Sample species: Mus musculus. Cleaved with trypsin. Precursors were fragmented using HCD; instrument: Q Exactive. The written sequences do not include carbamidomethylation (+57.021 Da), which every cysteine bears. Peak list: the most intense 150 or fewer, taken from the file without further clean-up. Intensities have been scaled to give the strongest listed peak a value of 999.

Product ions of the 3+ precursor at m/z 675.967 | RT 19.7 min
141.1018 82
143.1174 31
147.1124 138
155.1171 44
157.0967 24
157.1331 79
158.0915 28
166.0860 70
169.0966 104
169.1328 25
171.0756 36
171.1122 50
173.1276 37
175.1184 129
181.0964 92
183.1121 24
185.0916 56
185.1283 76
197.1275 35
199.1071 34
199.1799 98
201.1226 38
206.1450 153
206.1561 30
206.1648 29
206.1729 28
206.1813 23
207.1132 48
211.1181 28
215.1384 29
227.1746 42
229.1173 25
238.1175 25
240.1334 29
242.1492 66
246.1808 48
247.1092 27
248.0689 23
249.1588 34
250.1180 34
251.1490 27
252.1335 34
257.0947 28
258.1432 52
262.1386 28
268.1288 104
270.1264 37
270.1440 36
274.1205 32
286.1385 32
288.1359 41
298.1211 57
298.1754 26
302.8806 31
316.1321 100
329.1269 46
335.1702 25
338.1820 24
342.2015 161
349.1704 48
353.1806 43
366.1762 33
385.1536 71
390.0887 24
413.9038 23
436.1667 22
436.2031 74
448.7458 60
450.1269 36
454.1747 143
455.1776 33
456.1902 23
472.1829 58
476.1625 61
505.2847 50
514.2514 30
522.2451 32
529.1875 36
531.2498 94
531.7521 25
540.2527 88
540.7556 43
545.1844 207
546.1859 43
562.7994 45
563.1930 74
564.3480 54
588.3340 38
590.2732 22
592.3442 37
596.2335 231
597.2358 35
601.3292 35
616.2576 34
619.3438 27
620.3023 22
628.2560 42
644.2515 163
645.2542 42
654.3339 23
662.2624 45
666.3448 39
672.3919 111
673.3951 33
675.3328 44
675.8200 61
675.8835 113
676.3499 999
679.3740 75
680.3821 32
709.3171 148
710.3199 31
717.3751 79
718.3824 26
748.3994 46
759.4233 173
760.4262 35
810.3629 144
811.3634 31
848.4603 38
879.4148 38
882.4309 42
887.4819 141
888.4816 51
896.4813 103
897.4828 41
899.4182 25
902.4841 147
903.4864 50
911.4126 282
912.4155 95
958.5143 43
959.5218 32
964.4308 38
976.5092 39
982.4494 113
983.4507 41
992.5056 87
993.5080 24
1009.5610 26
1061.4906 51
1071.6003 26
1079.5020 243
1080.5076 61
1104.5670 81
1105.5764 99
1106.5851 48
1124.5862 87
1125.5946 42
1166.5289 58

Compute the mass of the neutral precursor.
Subtract 1.00728 from the m/z and multiply the result by 3: 2024.879 Da.

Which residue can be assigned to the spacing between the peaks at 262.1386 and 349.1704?
The gap comes to 87.0318. The residue that fits is serine (S), residue mass 87.0320.

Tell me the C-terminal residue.
Lysine [K].

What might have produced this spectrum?
[Acetyl]-LCCSVPTSPATTICSSDK
How sure: 0.90

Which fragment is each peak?
147.1124 y1, 262.1386 y2, 349.1704 y3, 436.2031 y4, 596.2335 y5, 709.3171 y6, 810.3629 y7, 911.4126 y8, 982.4494 y9, 1079.5020 y10, 540.2527 y10(2+), 1166.5289 y11, 316.1321 b2, 476.1625 b3, 563.1930 b4, 662.2624 b5, 166.0860 y3-H2O(2+), 964.4308 y9-H2O, 1061.4906 y10-H2O, 531.2498 y10-H2O(2+), 298.1211 b2-H2O, 545.1844 b4-H2O, 644.2515 b5-H2O, 288.1359 a2, 252.1335 int PAT-H2O, 268.1288 int PTS-H2O, 270.1440 int PAT, 286.1385 int PTS, 298.1754 int VPT, 450.1269 int CSSD, 531.7521 y10-H2O(2+) iso1, 540.7556 y10(2+) iso1, 546.1859 b4-H2O iso1, 597.2358 y5 iso1, 645.2542 b5-H2O iso1, 710.3199 y6 iso1, 811.3634 y7 iso1, 912.4155 y8 iso1, 983.4507 y9 iso1, 1080.5076 y10 iso1

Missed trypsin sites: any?
It has none.

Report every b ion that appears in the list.
b2, b3, b4 and b5.

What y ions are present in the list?
y1, y2, y3, y4, y5, y6, y7, y8, y9, y10 and y11.